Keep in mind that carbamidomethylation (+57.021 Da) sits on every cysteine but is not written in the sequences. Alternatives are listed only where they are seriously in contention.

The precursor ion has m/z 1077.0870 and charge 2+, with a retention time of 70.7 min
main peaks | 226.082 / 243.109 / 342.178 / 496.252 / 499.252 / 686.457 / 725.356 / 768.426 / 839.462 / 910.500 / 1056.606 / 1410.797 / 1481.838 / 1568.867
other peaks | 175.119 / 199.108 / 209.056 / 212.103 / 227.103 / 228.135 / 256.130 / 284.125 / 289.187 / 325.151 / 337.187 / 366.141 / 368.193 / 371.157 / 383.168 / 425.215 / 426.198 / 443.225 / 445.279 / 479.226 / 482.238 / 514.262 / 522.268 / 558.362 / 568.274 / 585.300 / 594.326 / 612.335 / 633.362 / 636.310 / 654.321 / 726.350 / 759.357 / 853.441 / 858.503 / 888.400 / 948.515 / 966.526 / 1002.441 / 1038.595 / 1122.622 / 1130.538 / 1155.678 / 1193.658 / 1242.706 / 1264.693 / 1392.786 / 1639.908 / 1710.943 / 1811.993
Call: NQVTAASAPASVPTGDKIGVAAK
P(correct): 99%
Modified residues: none; Molecular formula: C92H157N27O32; Calculated mass: 2152.1488 Da; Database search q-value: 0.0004; Neutral mass: 2152.159 Da
Assignments: internal-PT (199.108); b2-NH3 (226.082); internal-QV (228.135); b2 (243.109); internal-SAP (256.130); y3 (289.187); b3-NH3 (325.151); b3 (342.178); internal-PTGD (371.157); b4-H2O (425.215); b4-NH3 (426.198); b4 (443.225); y5 (445.279); b5-H2O (496.252); internal-PTGDK (499.252); b5 (514.262); y6 (558.362); b6-NH3 (568.274); b6 (585.300); internal-PTGDKI (612.335); b7-H2O (654.321); y7 (686.457); b8-H2O (725.356); y9 (858.503); y11-H2O (1038.595); y11 (1056.606); y12 (1155.678); y13 (1242.706); y15-H2O (1392.786); y15 (1410.797); y16 (1481.838); y17 (1568.867); y18 (1639.908); y19 (1710.943); y20 (1811.993)

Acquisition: Sample details: organism: Montipora capitata; material: coral tissue and skeletal matrix. The digestion used trypsin. The mass spectrometer used was Q Exactive, with HCD as the fragmentation method.